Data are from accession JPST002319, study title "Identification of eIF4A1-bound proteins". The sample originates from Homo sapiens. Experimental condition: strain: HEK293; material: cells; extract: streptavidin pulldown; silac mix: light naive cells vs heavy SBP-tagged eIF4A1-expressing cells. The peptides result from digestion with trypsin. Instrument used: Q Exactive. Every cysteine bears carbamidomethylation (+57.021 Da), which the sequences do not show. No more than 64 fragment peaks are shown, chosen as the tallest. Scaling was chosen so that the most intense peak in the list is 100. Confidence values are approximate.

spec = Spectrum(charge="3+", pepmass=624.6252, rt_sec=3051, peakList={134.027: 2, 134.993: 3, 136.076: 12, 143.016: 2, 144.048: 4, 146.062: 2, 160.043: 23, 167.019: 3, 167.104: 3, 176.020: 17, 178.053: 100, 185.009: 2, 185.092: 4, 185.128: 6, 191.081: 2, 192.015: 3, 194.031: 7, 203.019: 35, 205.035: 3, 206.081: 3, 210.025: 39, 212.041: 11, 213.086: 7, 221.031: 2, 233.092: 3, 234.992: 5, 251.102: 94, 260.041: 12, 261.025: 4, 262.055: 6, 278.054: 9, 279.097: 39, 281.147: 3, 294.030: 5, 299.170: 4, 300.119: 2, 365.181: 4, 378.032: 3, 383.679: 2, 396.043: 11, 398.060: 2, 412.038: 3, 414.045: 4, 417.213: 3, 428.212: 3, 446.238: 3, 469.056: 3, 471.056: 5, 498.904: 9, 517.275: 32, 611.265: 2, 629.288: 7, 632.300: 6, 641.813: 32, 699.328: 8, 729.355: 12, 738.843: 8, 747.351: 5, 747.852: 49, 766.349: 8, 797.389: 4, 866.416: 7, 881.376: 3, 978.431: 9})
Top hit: DYVPDSYR(+10)HPDAFGGR(+10)
Est. probability: 99%
Mass error: +1.9 ppm | Share of listed intensity explained: 50% | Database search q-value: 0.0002 | Precursor neutral mass: 1870.854 Da | Stretches of unproven order: D1-Y2, S6-R8
Matched peaks:
185.13 → y1
299.17 → y3
446.24 → y4
517.28 → y5
632.30 → y6
729.36 → y7
365.18 → y7^2
866.42 → y8
641.81 → y11^2
699.33 → y12^2
747.85 → y13^2
498.90 → y13^3
797.39 → y14^2
279.10 → b2
738.84 → y13-18^2
251.10 → a2
185.09 → int PD-28
213.09 → int PD
300.12 → int PDS
417.21 → int SYR(+10)
629.29 → int PDSYR(+10)
766.35 → int PDSYR(+10)H
136.08 → imm. Y